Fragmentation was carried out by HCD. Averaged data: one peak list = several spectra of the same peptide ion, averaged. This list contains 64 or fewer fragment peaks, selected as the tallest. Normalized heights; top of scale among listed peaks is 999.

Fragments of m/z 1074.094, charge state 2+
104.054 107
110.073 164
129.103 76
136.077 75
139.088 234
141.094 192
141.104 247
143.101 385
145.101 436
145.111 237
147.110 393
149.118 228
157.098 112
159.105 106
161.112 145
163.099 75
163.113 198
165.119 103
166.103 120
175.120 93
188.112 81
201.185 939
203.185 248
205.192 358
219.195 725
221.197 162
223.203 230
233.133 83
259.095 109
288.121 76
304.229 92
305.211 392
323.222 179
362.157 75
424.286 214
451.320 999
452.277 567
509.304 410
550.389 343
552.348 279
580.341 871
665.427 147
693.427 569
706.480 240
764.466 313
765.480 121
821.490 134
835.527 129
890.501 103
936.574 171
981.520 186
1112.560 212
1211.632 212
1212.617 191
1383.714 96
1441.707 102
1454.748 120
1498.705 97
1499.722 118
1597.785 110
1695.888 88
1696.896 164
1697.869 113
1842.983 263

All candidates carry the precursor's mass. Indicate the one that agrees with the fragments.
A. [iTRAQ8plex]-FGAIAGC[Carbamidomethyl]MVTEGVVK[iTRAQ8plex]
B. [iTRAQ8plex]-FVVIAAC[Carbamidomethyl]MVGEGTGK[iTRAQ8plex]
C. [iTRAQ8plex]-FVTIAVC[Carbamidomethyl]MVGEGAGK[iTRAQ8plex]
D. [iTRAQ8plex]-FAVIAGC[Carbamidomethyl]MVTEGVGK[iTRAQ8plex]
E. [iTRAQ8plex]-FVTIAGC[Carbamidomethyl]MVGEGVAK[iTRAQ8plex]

Option A. Ion types: b and y; matched: 21 for A, 4 for B, 6 for C, 4 for D and 5 for E.

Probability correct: 0.99
Peak annotations: 104.054 = M immonium; 129.103 = int GV-CO; 157.098 = int GV; 288.121 = int TEG; 305.211 = whole tag; 424.286 = a(1); 451.320 = y(1); 452.277 = b(1); 509.304 = b(2); 550.389 = y(2); 552.348 = a(3); 580.341 = b(3); 665.427 = a(4); 693.427 = b(4); 706.480 = y(4); 764.466 = b(5); 765.480 = b(5) 13C; 821.490 = b(6); 835.527 = y(5); 936.574 = y(6); 981.520 = b(7); 1112.560 = b(8); 1211.632 = b(9); 1212.617 = b(9) 13C; 1383.714 = y(10); 1441.707 = b(11); 1454.748 = y(11); 1498.705 = b(12); 1499.722 = b(12) 13C; 1597.785 = b(13); 1695.888 = y(14); 1696.896 = b(14)